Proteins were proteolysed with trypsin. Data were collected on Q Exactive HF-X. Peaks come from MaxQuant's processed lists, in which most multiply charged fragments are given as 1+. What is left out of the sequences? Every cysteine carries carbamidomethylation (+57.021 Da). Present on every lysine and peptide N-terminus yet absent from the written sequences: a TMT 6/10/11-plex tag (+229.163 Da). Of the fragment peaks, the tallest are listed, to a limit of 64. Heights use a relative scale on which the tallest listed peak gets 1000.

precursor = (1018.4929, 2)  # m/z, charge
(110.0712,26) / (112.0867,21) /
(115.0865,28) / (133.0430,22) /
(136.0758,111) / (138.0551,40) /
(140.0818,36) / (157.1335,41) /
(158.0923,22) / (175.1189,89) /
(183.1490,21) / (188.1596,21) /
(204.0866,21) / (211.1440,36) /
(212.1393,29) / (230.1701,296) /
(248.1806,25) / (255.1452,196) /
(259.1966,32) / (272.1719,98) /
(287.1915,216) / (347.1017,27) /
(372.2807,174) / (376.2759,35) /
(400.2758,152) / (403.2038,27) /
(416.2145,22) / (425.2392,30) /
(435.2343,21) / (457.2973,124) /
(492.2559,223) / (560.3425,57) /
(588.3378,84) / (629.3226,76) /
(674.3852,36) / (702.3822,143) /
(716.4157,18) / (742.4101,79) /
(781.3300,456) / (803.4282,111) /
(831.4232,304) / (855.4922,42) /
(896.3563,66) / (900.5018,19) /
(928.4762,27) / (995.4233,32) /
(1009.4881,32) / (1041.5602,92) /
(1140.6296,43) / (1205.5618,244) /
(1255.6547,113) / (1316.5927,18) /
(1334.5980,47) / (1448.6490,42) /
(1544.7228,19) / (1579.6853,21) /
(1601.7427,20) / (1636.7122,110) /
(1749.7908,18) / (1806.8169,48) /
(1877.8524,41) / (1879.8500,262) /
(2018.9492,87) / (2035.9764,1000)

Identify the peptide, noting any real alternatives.
GIGMNEPLVDCEGYPR
Confidence in the match: 0.99
Lower-ranked matches: none in contention

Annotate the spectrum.
imm(R-NH3) (112.0867), imm(C(cam)) (133.0430), imm(Y) (136.0758), y1-NH3 (158.0923), y1 (175.1189), int PL-CO (183.1490), int PL (211.1440), whole tag (230.1701), y2-NH3 (255.1452), a1 (259.1966), y2 (272.1719), b1 (287.1915), int CEG (347.1017), a2 (372.2807), b2 (400.2758), int PLVD (425.2392), y3 (435.2343), b3 (457.2973), y4 (492.2559), a4 (560.3425), b4 (588.3378), a5 (674.3852), b5 (702.3822), y6 (781.3300), a6 (803.4282), b6 (831.4232), y7 (896.3563), b7 (928.4762), y8 (995.4233), precursor-H2O^2 (1009.4881), b8 (1041.5602), b9 (1140.6296), y10 (1205.5618), b10 (1255.6547), y11-H2O (1316.5927), y11 (1334.5980), y12 (1448.6490), b12 (1544.7228), y13 (1579.6853), b13 (1601.7427), y14 (1636.7122), y15 (1749.7908), precursor (2035.9764)

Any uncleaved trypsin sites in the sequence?
None present.